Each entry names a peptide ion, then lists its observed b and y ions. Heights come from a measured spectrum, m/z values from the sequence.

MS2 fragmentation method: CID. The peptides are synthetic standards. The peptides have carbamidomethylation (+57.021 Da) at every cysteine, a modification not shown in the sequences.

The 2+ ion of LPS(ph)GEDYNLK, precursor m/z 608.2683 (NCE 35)
211.144	6	b2
260.197	2	y2
374.240	3	y3
378.142	3	b3
391.190	1	y6(2+)
503.200	24	y8(2+)
537.303	17	y4
551.726	100	y9(2+)
564.207	4	b5
652.330	8	y5
679.233	10	b6
781.373	1	y6
838.394	10	y7
842.297	1	b7
956.340	3	b8
1005.392	7	y8
1069.424	2	b9

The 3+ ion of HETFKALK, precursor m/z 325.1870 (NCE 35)
130.602	2	y2(2+)
147.113	41	y1
166.121	6	y3(2+)
184.582	4	b3(2+)
230.168	9	y4(2+)
260.197	17	y2
267.109	33	b2
303.702	12	y5(2+)
331.234	47	y3
354.226	21	y6(2+)
357.682	35	b6(2+)
368.156	28	b3
414.224	100	b7(2+)
418.747	15	y7(2+)
459.329	18	y4
515.225	33	b4
606.397	2	y5
643.320	11	b5

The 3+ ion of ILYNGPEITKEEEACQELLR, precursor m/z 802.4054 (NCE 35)
288.203	4	y2
390.239	2	b3
401.287	3	y3
409.713	3	y6(2+)
445.232	1	y7(2+)
504.282	2	b4
530.330	5	y4
561.303	2	b5
629.838	1	b11(2+)
658.388	9	y5
694.359	3	b12(2+)
702.843	6	y11(2+)
753.367	11	y12(2+)
758.880	7	b13(2+)
787.398	4	b7
794.399	3	b14(2+)
818.419	11	y6
874.414	3	b15(2+)
889.456	11	y7
900.483	3	b8
922.957	30	y15(2+)
938.443	5	b16(2+)
951.467	33	y16(2+)
1001.530	2	b9
1002.965	4	b17(2+)
1008.489	34	y17(2+)
1018.499	8	y8
1059.507	8	b18(2+)
1090.020	100	y18(2+)
1116.049	5	b19(2+)
1129.625	2	b10
1146.562	6	y19(2+)
1147.541	4	y9
1276.584	1	y10

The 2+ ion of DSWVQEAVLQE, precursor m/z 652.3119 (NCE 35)
276.119	16	y2
389.146	60	b3
488.214	63	b4
559.309	40	y5
616.273	28	b5
688.351	27	y6
745.315	37	b6
816.352	73	b7
915.421	100	b8
1028.505	37	b9
1101.557	3	y9
1156.563	44	b10

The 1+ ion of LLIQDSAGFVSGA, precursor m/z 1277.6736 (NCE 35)
480.245	2	y5
583.345	6	b5
608.304	3	y7
670.377	12	b6
695.336	9	y8
741.414	7	b7
798.436	6	b8
810.363	6	y9
938.421	14	y10
945.504	51	b9
1044.572	100	b10
1051.505	12	y11
1131.604	38	b11
1164.589	1	y12
1188.626	21	b12

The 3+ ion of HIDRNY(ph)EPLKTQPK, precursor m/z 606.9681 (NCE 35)
183.592	2	b3(2+)
186.616	2	y3(2+)
237.140	2	y4(2+)
244.166	21	y2
251.150	11	b2
261.643	3	b4(2+)
301.187	3	y5(2+)
318.664	2	b5(2+)
357.729	4	y6(2+)
366.177	6	b3
372.224	35	y3
406.255	27	y7(2+)
440.179	23	b6(2+)
470.777	5	y8(2+)
473.272	46	y4
504.700	100	b7(2+)
522.278	7	b4
553.227	46	b8(2+)
592.292	23	y9(2+)
601.367	51	y5
609.769	3	b9(2+)
636.321	13	b5
649.313	3	y10(2+)
673.816	10	b10(2+)
714.451	11	y6
724.340	15	b11(2+)
727.364	24	y11(2+)
784.877	32	y12(2+)
788.369	41	b12(2+)
811.504	47	y7
836.896	11	b13(2+)
841.419	40	y13(2+)
879.351	4	b6
940.546	6	y8
1008.393	35	b7
1218.530	9	b9
1297.619	2	y10

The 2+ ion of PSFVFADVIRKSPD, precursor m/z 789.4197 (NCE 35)
231.098	9	y2
318.130	9	y3
332.160	11	b3
431.229	16	b4
446.225	4	y4
465.256	2	y8(2+)
566.811	9	b10(2+)
574.309	9	y10(2+)
578.297	9	b5
602.326	24	y5
623.843	13	y11(2+)
630.859	24	b11(2+)
649.334	24	b6
674.375	100	b12(2+)
697.377	67	y12(2+)
715.410	24	y6
722.901	62	b13(2+)
740.893	29	y13(2+)
764.361	40	b7
814.478	40	y7
863.430	13	b8
929.505	42	y8
976.514	18	b9
1000.542	44	y9
1132.615	20	b10
1147.611	60	y10
1246.679	11	y11
1260.710	29	b11
1347.742	27	b12
1480.779	2	y13

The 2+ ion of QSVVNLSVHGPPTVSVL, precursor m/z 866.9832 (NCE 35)
315.166	10	b3
318.202	5	y3
414.235	10	b4
417.271	5	y4
482.764	5	b9(2+)
511.275	17	b10(2+)
528.278	7	b5
546.806	5	y11(2+)
608.328	5	b12(2+)
615.371	10	y6
641.362	54	b6
658.852	27	b13(2+)
660.370	5	y13(2+)
708.386	93	b14(2+)
709.904	12	y14(2+)
712.424	39	y7
728.394	17	b7
751.902	61	b15(2+)
769.445	49	y8
801.436	80	b16(2+)
802.954	12	y16(2+)
827.462	17	b8
906.504	51	y9
964.521	27	b9
1005.573	27	y10
1021.543	29	b10
1092.605	100	y11
1118.595	10	b11
1205.689	22	y12
1215.648	5	b12
1316.696	15	b13
1319.732	37	y13
1415.764	29	b14
1418.800	27	y14
1502.796	5	b15
1517.869	5	y15

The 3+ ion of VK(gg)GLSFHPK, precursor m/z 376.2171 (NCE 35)
147.113	4	y1
171.610	7	b2(2+)
191.116	7	y3(2+)
200.121	1	b3(2+)
244.166	100	y2
256.663	31	b4(2+)
264.650	11	y4(2+)
300.179	9	b5(2+)
308.166	46	y5(2+)
342.214	12	b2
364.708	32	y6(2+)
381.224	8	y3
393.219	45	y7(2+)
399.235	6	b3
442.243	93	b7(2+)
490.769	4	b8(2+)
512.319	18	b4
514.288	44	y8(2+)
528.293	37	y4
599.351	10	b5
615.325	77	y5
728.409	3	y6
746.420	12	b6
785.430	11	y7

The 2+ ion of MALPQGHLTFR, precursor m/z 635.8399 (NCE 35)
203.085	4	b2
316.169	7	b3
322.187	2	y2
423.235	6	y3
429.733	2	y7(2+)
478.259	100	y8(2+)
534.801	25	y9(2+)
536.319	6	y4
541.280	1	b5
570.320	8	y10(2+)
598.302	4	b6
673.378	5	y5
730.399	10	y6
735.361	4	b7
848.445	5	b8
858.458	4	y7
949.492	2	b9
955.511	41	y8
1068.595	1	y9
1096.561	1	b10

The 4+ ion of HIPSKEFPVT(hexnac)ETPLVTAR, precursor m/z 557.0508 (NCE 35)
175.119	2	y1
223.640	5	y4(2+)
246.156	4	y2
251.150	4	b2
328.708	100	y6(2+)
347.204	25	y3
348.203	3	b3
379.232	9	y7(2+)
435.235	1	b4
443.753	2	y8(2+)
446.272	46	y4
447.235	8	b10(3+)
490.249	6	b11(3+)
518.285	17	b9(2+)
523.931	47	b12(3+)
593.977	16	b14(3+)
627.000	17	b15(3+)
656.409	44	y6
659.018	4	y16(3+)
660.682	9	b16(3+)
670.348	10	b10(2+)
684.361	16	b17(3+)
696.712	1	y17(3+)
734.870	30	b11(2+)
757.457	4	y7
767.412	2	y12(2+)
785.393	34	b12(2+)
886.499	2	y8
890.462	24	b14(2+)
1035.562	1	b9